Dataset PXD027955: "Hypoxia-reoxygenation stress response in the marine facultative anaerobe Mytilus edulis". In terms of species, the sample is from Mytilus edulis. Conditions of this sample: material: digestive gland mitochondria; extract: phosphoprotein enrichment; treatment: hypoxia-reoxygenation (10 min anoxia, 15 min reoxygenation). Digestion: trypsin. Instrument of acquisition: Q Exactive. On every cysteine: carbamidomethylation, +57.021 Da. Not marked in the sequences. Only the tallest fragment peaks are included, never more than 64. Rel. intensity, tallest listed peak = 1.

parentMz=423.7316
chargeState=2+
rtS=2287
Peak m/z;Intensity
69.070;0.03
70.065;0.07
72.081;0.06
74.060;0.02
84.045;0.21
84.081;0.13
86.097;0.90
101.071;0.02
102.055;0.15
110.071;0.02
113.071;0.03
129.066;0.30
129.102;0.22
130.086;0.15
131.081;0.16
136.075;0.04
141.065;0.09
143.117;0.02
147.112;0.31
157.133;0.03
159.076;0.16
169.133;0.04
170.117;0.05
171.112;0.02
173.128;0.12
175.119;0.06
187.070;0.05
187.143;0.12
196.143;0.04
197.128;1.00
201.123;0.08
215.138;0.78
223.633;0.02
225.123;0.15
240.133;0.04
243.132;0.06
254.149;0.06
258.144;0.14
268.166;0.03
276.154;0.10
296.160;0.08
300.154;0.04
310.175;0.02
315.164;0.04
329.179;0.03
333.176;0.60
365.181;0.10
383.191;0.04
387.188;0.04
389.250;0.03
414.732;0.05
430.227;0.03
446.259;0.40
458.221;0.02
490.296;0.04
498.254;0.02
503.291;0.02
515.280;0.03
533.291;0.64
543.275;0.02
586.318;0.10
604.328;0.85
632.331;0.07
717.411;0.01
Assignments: 84.045 immonium E-H2O; 84.081 immonium K-NH3; 86.097 immonium L/I; 102.055 a1; 129.102 y1-H2O; 130.086 y1-NH3; 131.081 internal-AS-CO; 141.065 internal-AS-H2O; 143.117 internal-LG-CO; 147.112 y1; 159.076 internal-AS; 171.112 internal-LG; 173.128 internal-SL-CO; 187.070 internal-GE; 201.123 internal-SL; 215.138 a2; 223.633 y4 2+; 225.123 b2-H2O; 243.132 b2; 258.144 y2-H2O; 276.154 y2; 296.160 b3-H2O; 300.154 internal-LGE; 315.164 y3-H2O; 329.179 internal-ASLG; 333.176 y3; 383.191 b4-H2O; 387.188 internal-SLGE; 446.259 y4; 515.280 y5-H2O; 533.291 y5; 586.318 y6-H2O; 604.328 y6; 717.411 y7
Hits: {"EIASLGEK": 0.99}
Mods: none; Formula: C36H63N9O14; Calculated monoisotopic mass: 845.4494 Da; Mass error: -0.9 ppm; Bond coverage: 7 of 7; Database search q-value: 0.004; Protein: Dihydrolipoyllysine-residue succinyltransferase component of 2-oxoglutarate dehydrogenase complex, mitochondrial (MEDL_41700, A0A8S3TBG8); Protein positions: 361-368; Taxon: Mytilus edulis; Measured neutral mass: 845.449 Da; Residues whose order the peaks leave open: none